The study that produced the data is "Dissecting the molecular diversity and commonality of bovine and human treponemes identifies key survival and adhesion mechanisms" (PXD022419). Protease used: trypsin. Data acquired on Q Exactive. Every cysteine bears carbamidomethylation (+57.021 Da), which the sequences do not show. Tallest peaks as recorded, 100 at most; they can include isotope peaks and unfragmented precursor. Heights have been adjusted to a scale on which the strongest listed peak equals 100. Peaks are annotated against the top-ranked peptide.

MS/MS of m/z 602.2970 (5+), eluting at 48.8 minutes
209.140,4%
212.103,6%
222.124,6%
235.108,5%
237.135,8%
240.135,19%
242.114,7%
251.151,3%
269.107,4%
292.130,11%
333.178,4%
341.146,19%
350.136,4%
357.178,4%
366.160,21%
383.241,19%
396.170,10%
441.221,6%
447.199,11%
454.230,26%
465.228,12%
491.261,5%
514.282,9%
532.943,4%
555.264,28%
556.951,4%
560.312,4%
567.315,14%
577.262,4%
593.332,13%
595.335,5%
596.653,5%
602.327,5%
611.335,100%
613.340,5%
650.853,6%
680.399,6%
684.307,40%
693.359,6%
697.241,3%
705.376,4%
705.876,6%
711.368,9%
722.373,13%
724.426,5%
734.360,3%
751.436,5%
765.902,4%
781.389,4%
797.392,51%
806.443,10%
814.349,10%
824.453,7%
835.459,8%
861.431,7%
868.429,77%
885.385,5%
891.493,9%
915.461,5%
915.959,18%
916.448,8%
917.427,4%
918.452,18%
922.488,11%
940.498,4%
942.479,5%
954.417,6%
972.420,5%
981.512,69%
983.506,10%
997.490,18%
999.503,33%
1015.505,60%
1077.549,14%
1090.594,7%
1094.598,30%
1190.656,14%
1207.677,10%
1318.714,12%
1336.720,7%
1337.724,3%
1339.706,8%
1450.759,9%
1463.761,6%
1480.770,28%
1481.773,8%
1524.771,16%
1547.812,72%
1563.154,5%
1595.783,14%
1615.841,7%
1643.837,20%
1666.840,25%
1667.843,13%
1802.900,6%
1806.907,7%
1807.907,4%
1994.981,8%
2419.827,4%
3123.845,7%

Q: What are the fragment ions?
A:
* 383.241 = y3
* 514.282 = y4
* 611.335 = y5
* 861.431 = y7
* 918.452 = y8
* 1015.505 = y9
* 350.136 = b3
* 577.262 = b5
* 940.498 = b8
* 1077.549 = b9
* 1524.771 = b13
* 1666.840 = b15
* 915.461 = b16(2+)
* 997.490 = y9-H2O
* 922.488 = b8-H2O
* 242.114 = int(PGS)
* 366.160 = int(PMH)
* 465.228 = int(PMHV)
* 1667.843 = b15 13C

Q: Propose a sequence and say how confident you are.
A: GEYQVIHLHPVNHAAYYPGSYPMHVK
Estimated probability: 90%

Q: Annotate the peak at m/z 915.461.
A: The signal at m/z 915.461 is annotated b16(2+): the first 16 residues (GEYQVIHLHPVNHAAY), charge 2+.

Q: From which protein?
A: Pyridine nucleotide-disulfide oxidoreductase (FUT82_17000, A0A0B7GSM5, Treponema phagedenis), residues 348 to 373.

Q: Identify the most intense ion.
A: Identity of m/z 611.335: y5 - the last 5 residues (PMHVK), charge 1+.